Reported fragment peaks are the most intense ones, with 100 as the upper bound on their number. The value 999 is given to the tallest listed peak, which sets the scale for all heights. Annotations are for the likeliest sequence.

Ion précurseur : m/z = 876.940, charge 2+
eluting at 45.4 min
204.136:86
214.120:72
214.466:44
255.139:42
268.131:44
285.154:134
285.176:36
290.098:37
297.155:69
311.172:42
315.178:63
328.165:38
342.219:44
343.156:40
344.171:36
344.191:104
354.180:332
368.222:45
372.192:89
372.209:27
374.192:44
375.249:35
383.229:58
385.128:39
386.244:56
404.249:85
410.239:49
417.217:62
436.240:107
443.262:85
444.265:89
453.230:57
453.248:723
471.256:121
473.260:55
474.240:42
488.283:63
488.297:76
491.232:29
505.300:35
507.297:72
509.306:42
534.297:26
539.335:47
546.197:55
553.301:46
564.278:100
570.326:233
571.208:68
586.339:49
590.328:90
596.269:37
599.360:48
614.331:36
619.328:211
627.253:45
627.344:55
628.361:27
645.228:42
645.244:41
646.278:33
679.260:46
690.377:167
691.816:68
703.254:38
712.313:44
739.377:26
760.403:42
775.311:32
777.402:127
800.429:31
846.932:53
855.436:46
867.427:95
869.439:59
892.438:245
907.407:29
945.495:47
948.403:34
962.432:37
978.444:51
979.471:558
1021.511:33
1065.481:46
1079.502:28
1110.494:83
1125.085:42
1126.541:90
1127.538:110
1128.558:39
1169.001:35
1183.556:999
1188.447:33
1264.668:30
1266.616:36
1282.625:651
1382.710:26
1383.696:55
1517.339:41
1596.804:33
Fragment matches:
y(12)	1183.556
b(5)-H2O	453.248
y(13)	1282.625
y(10)	979.471
b(4)-H2O	354.180
y(9)	892.438
b(6)	570.326
y(7)	690.377
b(3)	285.154
y(8)	777.402
b(5)	471.256
y(11) M+1	1127.538
a(4)	344.191
y(11)	1126.541
b(4)	372.192
y(2)	204.136
a(5)	443.262
y(4)	404.249
b(2)	214.120
y(4)-H2O	386.244
b(7)	627.344
int SDS	290.098
y(10)-NH3	962.432
y(5)	505.300
y(17)	1596.804
Proposed sequence: [Carbamyl]-LGASVVGFSDSANTSLGK - 0.90
Modified residues: carbamylation on the N-terminus; Monoisotopic mass: 1751.8690 Da; Share of listed intensity explained: 58%; Bond coverage: 14 of 17; Protein match: Aspartate carbamoyltransferase catalytic subunit (pyrB, P0A788); Position in protein: 67-84

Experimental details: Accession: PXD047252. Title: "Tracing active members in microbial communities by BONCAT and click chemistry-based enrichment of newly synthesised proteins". Species listed for the study: Saccharomyces cerevisiae and Escherichia coli str. K-12 substr. W3110. Recorded for this sample: extract: newly synthesised protein eluate (amino acid-blocked streptavidin beads). Peptides were generated by digestion with trypsin. The instrument used was Bruker Daltonics timsTOF series.